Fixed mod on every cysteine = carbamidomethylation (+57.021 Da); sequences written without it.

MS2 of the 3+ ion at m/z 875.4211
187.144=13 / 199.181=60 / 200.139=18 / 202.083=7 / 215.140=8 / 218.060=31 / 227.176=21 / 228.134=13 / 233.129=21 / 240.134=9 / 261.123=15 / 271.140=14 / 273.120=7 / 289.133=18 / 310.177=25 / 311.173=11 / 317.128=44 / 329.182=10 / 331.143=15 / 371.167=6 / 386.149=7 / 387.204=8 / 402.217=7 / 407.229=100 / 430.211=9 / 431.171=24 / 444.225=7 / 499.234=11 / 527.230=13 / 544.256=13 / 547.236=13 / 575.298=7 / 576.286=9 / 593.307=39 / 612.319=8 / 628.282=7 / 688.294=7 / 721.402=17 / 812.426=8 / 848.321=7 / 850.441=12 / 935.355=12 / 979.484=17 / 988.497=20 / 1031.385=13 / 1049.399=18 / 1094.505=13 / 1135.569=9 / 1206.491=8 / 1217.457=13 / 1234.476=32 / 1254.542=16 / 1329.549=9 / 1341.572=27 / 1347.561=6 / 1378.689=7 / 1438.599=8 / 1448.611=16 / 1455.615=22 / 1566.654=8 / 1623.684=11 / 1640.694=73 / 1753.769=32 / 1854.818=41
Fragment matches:
m/z 310.177: y2 +YK
m/z 407.229: y3 +P
m/z 593.307: y4 +W
m/z 721.402: y5 +K
m/z 850.441: y6 +E
m/z 979.484: y7 +E
m/z 1094.505: y8 +D
m/z 1254.542: y9 +C
m/z 1341.572: y10 +S
m/z 1455.615: y11 +N
m/z 1640.694: y13 +GQ
m/z 1753.769: y14 +L
m/z 1854.818: y15 +T
m/z 227.176: b2 +IL
m/z 387.204: b3 +C
m/z 444.225: b4 +G
m/z 575.298: y4-H2O
m/z 576.286: y4-NH3
m/z 1438.599: y11-NH3
m/z 1566.654: y12-NH3
m/z 1623.684: y13-NH3
m/z 199.181: a2
m/z 187.144: int. IT-CO
m/z 200.139: int. NI-CO
m/z 202.083: int. NS
m/z 215.140: int. IT
m/z 218.060: int. CG
m/z 228.134: int. NI
m/z 233.129: int. PY-CO
m/z 261.123: int. PY
m/z 271.140: int. GVN
m/z 317.128: int. CGV
m/z 329.182: int. NIT
m/z 331.143: int. LCG
m/z 430.211: int. LCGV
m/z 431.171: int. CGVN
Best match: ILCGVNITLGQNSCDEEKWPYK (secure, 99%)
Chemical formula: C114H178N30O37S2
Monoisotopic mass: 2623.2411 Da
Error: +0.2 ppm
Bonds covered: 16 of 21
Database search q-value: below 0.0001
Protein match: DJ-1/PfpI domain-containing protein (g.25156, A0A1B6FG62)
Position in protein: 69-90
Order not shown by the fragments: V5-I7, G10-Q11, Y21-K22

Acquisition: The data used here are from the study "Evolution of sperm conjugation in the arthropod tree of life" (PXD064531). Conditions of this sample: organism: Cuerna striata; material: spermatostyles (pooled from several males); extract: SDS-PAGE gel slice, in-gel tryptic digest; fraction: gel slice 2. Peptides were generated by digestion with trypsin. What were the spectra measured on? Orbitrap Fusion Lumos.